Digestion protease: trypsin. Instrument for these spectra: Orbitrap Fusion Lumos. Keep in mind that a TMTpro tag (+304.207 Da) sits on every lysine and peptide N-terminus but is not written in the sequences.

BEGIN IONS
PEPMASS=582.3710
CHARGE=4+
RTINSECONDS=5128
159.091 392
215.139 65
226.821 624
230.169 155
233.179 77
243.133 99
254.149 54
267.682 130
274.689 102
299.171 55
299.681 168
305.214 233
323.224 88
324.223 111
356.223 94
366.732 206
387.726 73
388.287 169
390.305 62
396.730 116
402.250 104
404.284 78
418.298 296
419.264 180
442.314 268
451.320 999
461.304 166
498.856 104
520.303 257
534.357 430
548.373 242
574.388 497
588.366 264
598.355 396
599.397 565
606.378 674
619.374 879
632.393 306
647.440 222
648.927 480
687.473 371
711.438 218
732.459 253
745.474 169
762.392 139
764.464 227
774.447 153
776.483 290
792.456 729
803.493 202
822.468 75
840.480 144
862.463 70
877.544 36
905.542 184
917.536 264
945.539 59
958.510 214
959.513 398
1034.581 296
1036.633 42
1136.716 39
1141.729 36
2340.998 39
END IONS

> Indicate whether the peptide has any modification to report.
No, none to report.

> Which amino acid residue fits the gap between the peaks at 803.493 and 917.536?
The observed gap, 114.043, agrees with the residue mass of asparagine (N), 114.043.

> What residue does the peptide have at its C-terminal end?
That is lysine (K).

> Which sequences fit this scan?
SGAVLANIVNSIKK
Confidence: 0.99

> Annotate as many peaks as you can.
299.171 is internal-LAN; 305.214 is intact tag; 442.314 is y2 2+; 451.320 is y1; 498.856 is y3 2+; 520.303 is b3; 599.397 is y5 2+; 619.374 is b4; 648.927 is y6 2+; 732.459 is b5; 803.493 is b6; 917.536 is b7

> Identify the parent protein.
Methyl accepting chemotaxis protein (tsr, Q6MMZ7), residues 384 to 397.